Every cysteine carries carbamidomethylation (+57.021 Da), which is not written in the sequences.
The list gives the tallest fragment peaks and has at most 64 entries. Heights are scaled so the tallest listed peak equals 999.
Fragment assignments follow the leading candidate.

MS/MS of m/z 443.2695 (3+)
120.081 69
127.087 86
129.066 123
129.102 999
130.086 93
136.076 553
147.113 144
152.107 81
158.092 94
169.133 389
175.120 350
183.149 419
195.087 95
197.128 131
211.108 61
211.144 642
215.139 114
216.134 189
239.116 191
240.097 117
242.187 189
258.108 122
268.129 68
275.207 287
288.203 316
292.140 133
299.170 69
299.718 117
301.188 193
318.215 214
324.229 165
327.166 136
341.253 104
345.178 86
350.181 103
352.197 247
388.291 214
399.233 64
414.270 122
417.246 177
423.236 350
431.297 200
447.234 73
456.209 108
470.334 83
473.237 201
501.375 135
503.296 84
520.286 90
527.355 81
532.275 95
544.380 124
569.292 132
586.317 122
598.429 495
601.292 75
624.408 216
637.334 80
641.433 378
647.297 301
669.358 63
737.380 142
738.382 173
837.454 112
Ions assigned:
m/z 129.102: y1-H2O
m/z 130.086: y1-NH3
m/z 147.113: y1
m/z 216.134: b2
m/z 301.188: y2-NH3
m/z 318.215: y2
m/z 324.229: int. PLI
m/z 327.166: b3-H2O
m/z 345.178: b3
m/z 414.270: y3-NH3
m/z 431.297: y3
m/z 456.209: b4-NH3
m/z 473.237: b4
m/z 527.355: y4-NH3
m/z 544.380: y4
m/z 569.292: b5-NH3
m/z 586.317: b5
m/z 624.408: y5-NH3
m/z 641.433: y5
m/z 669.358: b6-H2O
Proposed sequence: SKEQLTPLIK[+43.0058]K
Assignment confidence: good
Modified residues: carbamylation on K10
Formula: C59H106N16O18
Monoisotopic mass: 1326.7871 Da
Error: -0.3 ppm
Matched intensity: 33%
Bond coverage: 9 of 10
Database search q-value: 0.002
Order taken from the database: S1-K2

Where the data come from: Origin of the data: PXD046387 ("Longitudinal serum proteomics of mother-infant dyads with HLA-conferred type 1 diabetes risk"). The sample under study is from Homo sapiens. Experimental condition: material: serum; clinical group: HLA-conferred type 1 diabetes risk; time: time of delivery. Proteins were proteolysed with trypsin. The peptide ions were fragmented by HCD; the mass spectrometer was Q Exactive HF.